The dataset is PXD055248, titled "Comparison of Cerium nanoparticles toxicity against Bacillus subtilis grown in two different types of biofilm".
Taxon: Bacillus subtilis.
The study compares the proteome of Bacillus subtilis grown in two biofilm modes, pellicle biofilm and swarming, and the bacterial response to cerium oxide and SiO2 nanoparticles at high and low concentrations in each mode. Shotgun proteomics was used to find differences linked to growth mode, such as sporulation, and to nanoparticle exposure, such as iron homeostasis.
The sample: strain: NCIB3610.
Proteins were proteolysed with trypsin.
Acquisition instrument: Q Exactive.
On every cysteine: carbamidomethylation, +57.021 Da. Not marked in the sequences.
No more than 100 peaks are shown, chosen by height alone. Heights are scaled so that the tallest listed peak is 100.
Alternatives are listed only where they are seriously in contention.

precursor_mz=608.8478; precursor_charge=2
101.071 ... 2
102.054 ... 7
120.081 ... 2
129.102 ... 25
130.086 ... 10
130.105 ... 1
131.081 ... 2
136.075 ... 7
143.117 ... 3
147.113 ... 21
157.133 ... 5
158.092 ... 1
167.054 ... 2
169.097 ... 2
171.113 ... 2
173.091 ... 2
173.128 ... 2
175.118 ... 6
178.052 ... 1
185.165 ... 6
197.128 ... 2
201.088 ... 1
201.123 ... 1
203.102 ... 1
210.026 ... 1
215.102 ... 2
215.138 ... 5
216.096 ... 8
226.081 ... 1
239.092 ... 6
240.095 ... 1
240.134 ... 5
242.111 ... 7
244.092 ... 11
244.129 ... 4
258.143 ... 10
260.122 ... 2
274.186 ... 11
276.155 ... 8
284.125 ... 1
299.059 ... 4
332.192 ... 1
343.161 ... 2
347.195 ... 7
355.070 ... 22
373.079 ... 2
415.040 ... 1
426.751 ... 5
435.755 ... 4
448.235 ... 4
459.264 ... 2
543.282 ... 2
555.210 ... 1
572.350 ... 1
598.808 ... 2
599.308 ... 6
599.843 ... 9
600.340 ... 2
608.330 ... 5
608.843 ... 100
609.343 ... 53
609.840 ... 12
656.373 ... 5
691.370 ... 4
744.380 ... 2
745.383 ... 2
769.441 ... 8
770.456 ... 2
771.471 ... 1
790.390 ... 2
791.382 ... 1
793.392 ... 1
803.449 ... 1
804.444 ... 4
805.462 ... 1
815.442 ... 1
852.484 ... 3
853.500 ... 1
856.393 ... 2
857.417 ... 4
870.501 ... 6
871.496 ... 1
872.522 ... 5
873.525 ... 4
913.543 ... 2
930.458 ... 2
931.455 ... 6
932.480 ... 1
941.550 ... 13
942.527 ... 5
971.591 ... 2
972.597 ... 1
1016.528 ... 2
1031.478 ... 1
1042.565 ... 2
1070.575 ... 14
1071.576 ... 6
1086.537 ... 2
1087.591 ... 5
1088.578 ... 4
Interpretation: SGRLEILTAEK
Assignment confidence: secure
Elemental formula: C52H93N15O18; Calculated mass: 1215.6823 Da; Explained intensity: 29%; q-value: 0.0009; Protein: Probable superoxide dismutase [Fe] (sodF, O35023); Residues: 210-220; Organism: Bacillus subtilis; Stretches of unproven order: S1-L4
Matched peaks: 102.054 = immonium E | 129.102 = y1-H2O | 130.086 = y1-NH3 | 130.105 = y1-H2O iso1 | 147.113 = y1 | 258.143 = y2-H2O | 276.155 = y2 | 347.195 = y3 | 426.751 = b8-H2O++ | 435.755 = b8++ | 448.235 = y4 | 543.282 = b5 | 599.843 = precursor-H2O++ | 600.340 = precursor-H2O++ iso1 | 656.373 = b6 | 803.449 = y7 | 852.484 = b8-H2O | 870.501 = b8 | 913.543 = a9 | 941.550 = b9 | 1070.575 = b10 | 1071.576 = b10 iso1